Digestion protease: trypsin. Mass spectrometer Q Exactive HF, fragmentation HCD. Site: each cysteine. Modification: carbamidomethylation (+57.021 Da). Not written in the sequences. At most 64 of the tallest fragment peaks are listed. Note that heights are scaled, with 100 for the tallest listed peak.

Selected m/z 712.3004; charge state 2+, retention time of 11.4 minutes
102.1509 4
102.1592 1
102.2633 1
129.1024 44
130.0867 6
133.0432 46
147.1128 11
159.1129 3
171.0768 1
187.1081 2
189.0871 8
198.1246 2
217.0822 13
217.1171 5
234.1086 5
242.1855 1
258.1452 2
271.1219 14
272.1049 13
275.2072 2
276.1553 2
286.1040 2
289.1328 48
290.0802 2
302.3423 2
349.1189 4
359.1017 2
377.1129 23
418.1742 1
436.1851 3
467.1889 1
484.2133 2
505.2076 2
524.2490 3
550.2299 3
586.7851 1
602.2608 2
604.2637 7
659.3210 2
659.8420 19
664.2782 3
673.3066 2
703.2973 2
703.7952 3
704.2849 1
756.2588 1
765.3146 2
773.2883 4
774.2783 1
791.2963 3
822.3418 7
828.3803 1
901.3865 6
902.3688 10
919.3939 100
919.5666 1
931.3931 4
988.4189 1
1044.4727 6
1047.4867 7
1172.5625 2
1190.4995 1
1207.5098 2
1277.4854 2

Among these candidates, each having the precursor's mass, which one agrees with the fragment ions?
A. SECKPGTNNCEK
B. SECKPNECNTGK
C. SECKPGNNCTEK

The peptide is SECKPGTNNCEK (A).

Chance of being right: 99%
Marked peaks: y1-H2O (129.1024), y1-NH3 (130.0867), Imm-C(cam) (133.0432), y1 (147.1128), a2 (189.0871), b2 (217.0822), y2-H2O (258.1452), y2 (276.1553), CK internal (289.1328), EC internal (290.0802), a3 (349.1189), b3-H2O (359.1017), b3 (377.1129), y3-H2O (418.1742), y3 (436.1851), PGTNN internal (484.2133), b4 (505.2076), y9^2+ (524.2490), y4 (550.2299), b5 (602.2608), y10^2+ (604.2637), y5 (664.2782), p-H2O^2+ (703.2973), p-H2O^2+ M+1 (703.7952), y6 (765.3146), y7 (822.3418), y8-H2O (901.3865), y8-NH3 (902.3688), y8 (919.3939), b9 (988.4189), y9 (1047.4867), y10-NH3 (1190.4995), y10 (1207.5098), b11 (1277.4854)